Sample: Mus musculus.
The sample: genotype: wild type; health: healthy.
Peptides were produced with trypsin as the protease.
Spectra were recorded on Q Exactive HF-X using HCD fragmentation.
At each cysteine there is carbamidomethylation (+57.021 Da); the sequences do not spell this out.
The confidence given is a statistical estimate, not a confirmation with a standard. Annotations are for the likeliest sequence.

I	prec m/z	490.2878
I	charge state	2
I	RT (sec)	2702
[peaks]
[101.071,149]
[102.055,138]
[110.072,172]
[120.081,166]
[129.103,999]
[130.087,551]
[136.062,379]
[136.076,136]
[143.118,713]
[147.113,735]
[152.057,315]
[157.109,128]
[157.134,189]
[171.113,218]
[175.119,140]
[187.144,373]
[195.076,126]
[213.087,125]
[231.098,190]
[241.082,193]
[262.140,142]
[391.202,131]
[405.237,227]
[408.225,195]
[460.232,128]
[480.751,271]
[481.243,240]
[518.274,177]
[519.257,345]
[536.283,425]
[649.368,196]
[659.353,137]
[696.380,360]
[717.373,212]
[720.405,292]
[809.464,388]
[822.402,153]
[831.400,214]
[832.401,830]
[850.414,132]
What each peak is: 147.113 is y1 +K, 696.380 is y6, 809.464 is y7 +L, 405.237 is y7²⁺, 171.113 is b2 +GI, 129.103 is y1-H2O, 130.087 is y1-NH3, 143.118 is a2, 101.071 is imm Q, 110.072 is imm H
Putative peptide: GILNQVAHK
ID confidence: probable, 90%
Also possible: none close
Backbone bonds with an ion: 3 of 8
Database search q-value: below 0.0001
Precursor neutral mass: 978.561 Da
Residues the ladder does not order: G1-I2, N4-H8